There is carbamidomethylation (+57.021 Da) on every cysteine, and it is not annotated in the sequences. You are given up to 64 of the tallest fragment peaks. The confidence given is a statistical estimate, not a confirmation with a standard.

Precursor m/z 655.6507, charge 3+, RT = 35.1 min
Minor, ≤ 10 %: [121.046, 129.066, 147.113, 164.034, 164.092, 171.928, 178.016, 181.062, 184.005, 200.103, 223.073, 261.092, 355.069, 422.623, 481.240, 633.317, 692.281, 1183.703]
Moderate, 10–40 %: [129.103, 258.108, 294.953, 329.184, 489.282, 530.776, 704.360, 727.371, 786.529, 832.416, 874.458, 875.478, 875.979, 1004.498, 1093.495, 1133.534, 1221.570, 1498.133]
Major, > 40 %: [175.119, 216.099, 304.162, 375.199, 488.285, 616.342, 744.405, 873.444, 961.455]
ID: KATASSSAQEMEQQLAER (almost certain)
Modifications: none | Chemical formula: C78H133N25O32S | Calculated monoisotopic mass: 1963.9269 Da | Matched intensity: 64% | Cleavages seen: 11 of 17 | Measured neutral mass: 1963.930 Da | Stretches of unproven order: K1-S7
Matched peaks: 175.119 (y1), 200.103 (int. AQ), 258.108 (int. QE), 261.092 (int. EM), 304.162 (y2), 375.199 (y3), 481.240 (b10^2+), 488.285 (y4), 616.342 (y5), 633.317 (b7), 704.360 (b8), 727.371 (y6-NH3), 744.405 (y6), 832.416 (b9), 873.444 (y7), 961.455 (b10), 1004.498 (y8), 1133.534 (y9)

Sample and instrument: Sample source (organism): Homo sapiens. How were the ions fragmented? By HCD.